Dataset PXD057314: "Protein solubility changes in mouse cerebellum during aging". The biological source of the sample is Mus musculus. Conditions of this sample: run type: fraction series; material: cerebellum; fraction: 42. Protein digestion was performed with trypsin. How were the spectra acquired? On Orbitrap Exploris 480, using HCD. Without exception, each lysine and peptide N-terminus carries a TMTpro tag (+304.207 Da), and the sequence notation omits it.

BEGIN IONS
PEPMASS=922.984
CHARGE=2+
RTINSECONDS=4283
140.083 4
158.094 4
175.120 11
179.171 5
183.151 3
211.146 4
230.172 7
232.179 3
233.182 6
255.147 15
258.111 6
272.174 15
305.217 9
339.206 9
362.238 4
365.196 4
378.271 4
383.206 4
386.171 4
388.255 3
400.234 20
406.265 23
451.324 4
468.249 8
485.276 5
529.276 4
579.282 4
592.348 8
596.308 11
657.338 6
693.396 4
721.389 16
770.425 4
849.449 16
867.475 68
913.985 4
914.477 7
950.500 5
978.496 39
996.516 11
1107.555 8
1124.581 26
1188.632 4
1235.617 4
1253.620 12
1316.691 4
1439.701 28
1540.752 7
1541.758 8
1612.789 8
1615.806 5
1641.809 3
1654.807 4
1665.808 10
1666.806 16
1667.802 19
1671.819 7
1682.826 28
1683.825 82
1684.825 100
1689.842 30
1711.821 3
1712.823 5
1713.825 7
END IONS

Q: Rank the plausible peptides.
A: TWEQEPLQEQPR
Posterior probability: 0.99

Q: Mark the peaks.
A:
- y1, 175.120
- y2, 272.174
- y3, 400.234
- y4, 529.276
- y5, 657.338
- y6, 770.425
- y7, 867.475
- y8, 996.516
- y9, 1124.581
- y10, 1253.620
- y11, 1439.701
- b1, 406.265
- b2, 592.348
- b3, 721.389
- b4, 849.449
- b5, 978.496
- b7, 1188.632
- b8, 1316.691
- y1-NH3, 158.094
- y2-NH3, 255.147
- y3-NH3, 383.206
- y9-NH3, 1107.555
- y10-H2O, 1235.617
- a1, 378.271
- a3, 693.396
- a5, 950.500
- precursor-H2O 2+, 913.985
- precursor-NH3 2+, 914.477
- PL-CO internal, 183.151
- PL internal, 211.146
- EQ internal, 258.111
- PLQ internal, 339.206
- QEQ internal, 386.171
- QEPL internal, 468.249
- PLQEQ internal, 596.308
- whole tag, 305.217

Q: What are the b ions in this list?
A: b1, b2, b3, b4, b5, b7 and b8.

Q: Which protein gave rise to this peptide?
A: Lipolysis-stimulated lipoprotein receptor (Lsr, Q99KG5), residues 413 to 424.